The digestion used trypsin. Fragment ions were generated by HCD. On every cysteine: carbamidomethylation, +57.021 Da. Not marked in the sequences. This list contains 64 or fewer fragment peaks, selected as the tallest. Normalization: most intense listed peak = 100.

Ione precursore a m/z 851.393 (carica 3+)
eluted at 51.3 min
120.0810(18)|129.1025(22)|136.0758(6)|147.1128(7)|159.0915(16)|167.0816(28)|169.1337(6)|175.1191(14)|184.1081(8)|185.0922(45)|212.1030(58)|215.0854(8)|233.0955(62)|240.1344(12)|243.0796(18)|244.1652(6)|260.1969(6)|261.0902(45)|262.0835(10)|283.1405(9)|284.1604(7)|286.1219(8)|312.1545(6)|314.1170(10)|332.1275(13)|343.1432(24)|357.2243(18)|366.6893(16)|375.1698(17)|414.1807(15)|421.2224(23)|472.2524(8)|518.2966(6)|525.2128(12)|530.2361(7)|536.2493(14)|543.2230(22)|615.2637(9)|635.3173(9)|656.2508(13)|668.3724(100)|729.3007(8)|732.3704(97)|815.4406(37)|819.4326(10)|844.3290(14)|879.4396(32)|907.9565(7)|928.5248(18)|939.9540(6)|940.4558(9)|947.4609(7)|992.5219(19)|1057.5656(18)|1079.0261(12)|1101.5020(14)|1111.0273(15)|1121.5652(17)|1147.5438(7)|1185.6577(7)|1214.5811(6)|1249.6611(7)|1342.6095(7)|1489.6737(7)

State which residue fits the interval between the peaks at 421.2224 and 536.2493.
The two peaks differ by 115.0269; this matches aspartate (D), residue mass 115.0269.

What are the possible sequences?
- EMAPNMAEWDQKELFPVDVM[+15.9949]R: very strong

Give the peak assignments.
175.12 (y1+) | 421.22 (y3+) | 536.25 (y4+) | 635.32 (y5+) | 732.37 (y6+) | 366.69 (y6++) | 879.44 (y7+) | 992.52 (y8+) | 1121.57 (y9+) | 1249.66 (y10+) | 939.95 (y15++) | 1111.03 (y18++) | 261.09 (b2+) | 332.13 (b3+) | 543.22 (b5+) | 357.22 (y3-CH4SO+) | 472.25 (y4-CH4SO+) | 668.37 (y6-CH4SO+) | 815.44 (y7-CH4SO+) | 928.52 (y8-CH4SO+) | 1057.57 (y9-CH4SO+) | 1185.66 (y10-CH4SO+) | 907.96 (y15-CH4SO++) | 1079.03 (y18-CH4SO++) | 243.08 (b2-H2O+) | 314.12 (b3-H2O+) | 525.21 (b5-H2O+) | 656.25 (b6-H2O+) | 233.10 (a2+) | 184.11 (internal PN-CO) | 212.10 (internal PN) | 283.14 (internal APN) | 312.15 (internal PVD) | 343.14 (internal PNM) | 414.18 (internal MAPN) | 518.30 (internal KELF) | 729.30 (internal PNMAEW) | 120.08 (imm(F)) | 159.09 (imm(W)) | 940.46 (y15++ 13C)

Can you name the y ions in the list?
y1, y3, y4, y5, y6, y7, y8, y9, y10, y15 and y18.